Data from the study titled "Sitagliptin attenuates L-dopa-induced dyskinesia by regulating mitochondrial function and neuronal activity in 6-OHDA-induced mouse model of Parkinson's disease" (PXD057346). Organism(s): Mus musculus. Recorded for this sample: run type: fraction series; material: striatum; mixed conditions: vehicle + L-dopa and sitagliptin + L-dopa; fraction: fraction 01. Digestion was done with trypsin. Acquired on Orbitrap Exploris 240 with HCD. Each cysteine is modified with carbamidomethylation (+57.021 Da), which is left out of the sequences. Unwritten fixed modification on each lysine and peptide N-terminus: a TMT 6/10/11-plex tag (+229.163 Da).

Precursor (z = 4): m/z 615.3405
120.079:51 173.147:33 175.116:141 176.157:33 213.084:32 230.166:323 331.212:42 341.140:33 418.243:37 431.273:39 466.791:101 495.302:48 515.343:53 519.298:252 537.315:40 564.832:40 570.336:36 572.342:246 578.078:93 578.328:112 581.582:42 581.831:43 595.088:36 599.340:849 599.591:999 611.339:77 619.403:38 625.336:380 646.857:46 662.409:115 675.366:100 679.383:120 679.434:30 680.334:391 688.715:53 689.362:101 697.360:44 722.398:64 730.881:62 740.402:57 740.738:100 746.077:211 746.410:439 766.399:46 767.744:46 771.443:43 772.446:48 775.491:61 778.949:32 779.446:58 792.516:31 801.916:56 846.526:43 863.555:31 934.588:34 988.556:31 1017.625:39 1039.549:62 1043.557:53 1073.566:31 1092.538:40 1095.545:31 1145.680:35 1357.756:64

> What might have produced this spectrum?
1. TSFDKPDQM[+15.9949]AALFKR (0.99)

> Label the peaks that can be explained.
[(599.59, "prec-CH4SO 4+ 13C"), (599.34, "prec-CH4SO 4+"), (680.33, "b4"), (625.34, "b7 2+"), (230.17, "cleaved tag"), (519.30, "b5 2+"), (175.12, "y1"), (662.41, "y3-NH3"), (689.36, "b8 2+"), (1357.76, "y10-CH4SO"), (775.49, "y4-NH3"), (515.34, "y2-NH3"), (120.08, "Imm-F"), (846.53, "y5-NH3"), (331.21, "b1"), (537.32, "a3"), (1017.63, "y7-CH4SO"), (418.24, "b2"), (570.34, "int. DKP"), (1145.68, "y8-CH4SO"), (934.59, "y6"), (341.14, "int. PDQ"), (792.52, "y4"), (863.56, "y5"), (679.43, "y3")]

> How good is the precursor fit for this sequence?
That is an error of -13.4 ppm, since the calculated m/z is 615.3487.

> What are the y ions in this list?
y1, y3, y4, y5 and y6.

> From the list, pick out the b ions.
b1, b2, b4, b5, b7 and b8.

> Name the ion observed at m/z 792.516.
m/z 792.516 is labelled y4, which refers to the last 4 residues (LFKR), charge 1+.